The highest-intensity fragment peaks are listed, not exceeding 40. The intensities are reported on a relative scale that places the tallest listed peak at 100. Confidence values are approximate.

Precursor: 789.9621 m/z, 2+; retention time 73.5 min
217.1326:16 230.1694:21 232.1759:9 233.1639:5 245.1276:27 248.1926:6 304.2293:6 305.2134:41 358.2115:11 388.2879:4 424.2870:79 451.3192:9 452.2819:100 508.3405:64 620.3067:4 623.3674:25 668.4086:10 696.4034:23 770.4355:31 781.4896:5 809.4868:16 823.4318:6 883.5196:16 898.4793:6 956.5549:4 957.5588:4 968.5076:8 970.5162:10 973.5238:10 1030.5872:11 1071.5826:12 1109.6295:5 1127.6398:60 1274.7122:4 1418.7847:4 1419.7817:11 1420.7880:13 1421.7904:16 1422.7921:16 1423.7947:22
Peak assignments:
y1 451.3192
y2 508.3405
y3 623.3674
y4 770.4355
y5 883.5196
y6 1030.5872
y7 1127.6398
b1 452.2819
b3 696.4034
b4 809.4868
b5 956.5549
b6 1071.5826
a1 424.2870
a3 668.4086
a4 781.4896
int PF-CO 217.1326
int PF 245.1276
int PFL 358.2115
int PFLFN[Deamidated] 620.3067
whole tag 305.2134
b5 isotope 957.5588
Best match: [TMTpro]-FPFLFN[Deamidated]GK[TMTpro] (0.99)
Chemical formula: C66[13C]14H117N11[15N]4O17
Theoretical neutral mass: 1577.9103 Da
Precursor mass error: -0.4 ppm
Explained intensity: 76%
Bond coverage: 7 of 7
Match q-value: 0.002
Stretches of unproven order: none

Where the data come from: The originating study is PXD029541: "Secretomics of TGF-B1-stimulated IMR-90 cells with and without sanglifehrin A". The specimen is from Homo sapiens. Experimental condition: strain: IMR-90; material: lung fibroblast culture supernatant (secretome); method: TMT multiplexed, Orbitrap Fusion Lumos; extract: tryptic peptides. The proteins were cleaved with trypsin.